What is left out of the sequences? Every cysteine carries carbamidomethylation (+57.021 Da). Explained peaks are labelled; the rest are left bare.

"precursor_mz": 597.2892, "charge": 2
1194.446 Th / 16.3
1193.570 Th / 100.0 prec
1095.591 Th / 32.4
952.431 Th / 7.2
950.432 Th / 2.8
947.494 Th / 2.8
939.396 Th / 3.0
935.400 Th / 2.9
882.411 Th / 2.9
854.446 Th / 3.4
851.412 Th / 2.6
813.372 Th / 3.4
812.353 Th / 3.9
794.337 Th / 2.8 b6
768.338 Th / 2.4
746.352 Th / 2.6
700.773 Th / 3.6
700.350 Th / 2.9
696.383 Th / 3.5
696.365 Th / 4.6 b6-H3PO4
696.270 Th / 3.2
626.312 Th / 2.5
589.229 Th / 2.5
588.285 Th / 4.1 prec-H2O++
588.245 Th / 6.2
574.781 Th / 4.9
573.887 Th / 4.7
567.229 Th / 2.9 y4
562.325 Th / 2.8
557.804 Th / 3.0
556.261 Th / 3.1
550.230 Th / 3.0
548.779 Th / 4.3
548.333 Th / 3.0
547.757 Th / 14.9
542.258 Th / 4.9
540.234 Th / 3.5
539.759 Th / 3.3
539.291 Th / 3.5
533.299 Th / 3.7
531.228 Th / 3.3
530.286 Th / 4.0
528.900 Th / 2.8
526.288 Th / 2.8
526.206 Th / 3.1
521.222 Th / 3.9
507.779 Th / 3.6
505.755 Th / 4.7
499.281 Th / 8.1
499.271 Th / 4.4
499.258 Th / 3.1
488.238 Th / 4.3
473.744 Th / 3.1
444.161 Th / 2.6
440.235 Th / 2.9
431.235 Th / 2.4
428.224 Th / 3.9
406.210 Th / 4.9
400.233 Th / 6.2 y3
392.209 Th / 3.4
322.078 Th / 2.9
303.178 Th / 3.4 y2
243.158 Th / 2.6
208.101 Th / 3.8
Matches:
1. IIDERS(ph)PQR (prob. 90%)
Mods: phosphorylation on S6; Chemical formula: C46H81N16O19P; Precursor mass error: +3.1 ppm; Explained intensity: 33%; Bonds covered: 3 of 8; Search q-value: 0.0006; Protein: Fibrous sheath-interacting protein 2 (FSIP2, Q5CZC0); Position in protein: 1737-1745; Organism: Homo sapiens

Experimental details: Sample species: Homo sapiens. The proteins underwent trypsin digestion.